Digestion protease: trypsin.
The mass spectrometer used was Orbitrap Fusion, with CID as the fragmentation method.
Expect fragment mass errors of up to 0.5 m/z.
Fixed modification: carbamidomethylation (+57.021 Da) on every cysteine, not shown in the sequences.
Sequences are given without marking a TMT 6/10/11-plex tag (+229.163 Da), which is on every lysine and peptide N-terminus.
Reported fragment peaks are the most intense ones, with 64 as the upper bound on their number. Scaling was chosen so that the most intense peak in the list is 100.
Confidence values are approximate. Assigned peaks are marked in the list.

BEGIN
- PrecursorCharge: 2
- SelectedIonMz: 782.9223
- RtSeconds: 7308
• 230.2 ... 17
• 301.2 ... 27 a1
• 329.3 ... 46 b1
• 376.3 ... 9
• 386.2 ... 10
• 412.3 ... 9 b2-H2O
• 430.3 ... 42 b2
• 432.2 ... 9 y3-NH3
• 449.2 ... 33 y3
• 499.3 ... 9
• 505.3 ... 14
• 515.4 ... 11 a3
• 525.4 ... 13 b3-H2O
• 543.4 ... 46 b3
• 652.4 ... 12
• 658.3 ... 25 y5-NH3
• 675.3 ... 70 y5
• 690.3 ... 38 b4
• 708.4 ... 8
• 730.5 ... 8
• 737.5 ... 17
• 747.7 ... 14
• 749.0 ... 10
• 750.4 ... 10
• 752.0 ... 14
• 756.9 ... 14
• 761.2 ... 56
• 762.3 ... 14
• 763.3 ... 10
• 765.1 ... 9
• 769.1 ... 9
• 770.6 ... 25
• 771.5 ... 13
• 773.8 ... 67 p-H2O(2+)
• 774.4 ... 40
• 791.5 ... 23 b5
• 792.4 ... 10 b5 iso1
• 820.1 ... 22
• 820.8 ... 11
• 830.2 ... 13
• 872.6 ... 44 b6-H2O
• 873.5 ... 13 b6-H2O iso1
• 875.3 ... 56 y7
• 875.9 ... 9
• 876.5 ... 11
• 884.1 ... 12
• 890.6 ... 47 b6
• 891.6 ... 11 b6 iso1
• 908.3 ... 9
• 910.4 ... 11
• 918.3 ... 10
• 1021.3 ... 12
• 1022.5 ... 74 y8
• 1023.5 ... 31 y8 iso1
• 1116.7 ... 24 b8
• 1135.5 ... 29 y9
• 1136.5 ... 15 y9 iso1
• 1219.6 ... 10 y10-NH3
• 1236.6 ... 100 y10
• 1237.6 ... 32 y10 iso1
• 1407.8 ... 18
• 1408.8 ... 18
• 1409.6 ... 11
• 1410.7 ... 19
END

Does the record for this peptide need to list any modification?
None to report.

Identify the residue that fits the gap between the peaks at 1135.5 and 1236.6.
With a residue mass of 101.0, threonine (T) matches the gap of 101.1.

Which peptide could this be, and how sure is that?
VTIFTVPENCR
Confidence in the match: confident, 99%

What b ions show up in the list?
b1, b2, b3, b4, b5, b6 and b8.

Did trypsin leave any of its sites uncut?
It has none.

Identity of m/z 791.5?
The ion b5 accounts for m/z 791.5: the first 5 residues (VTIFT), charge 1+.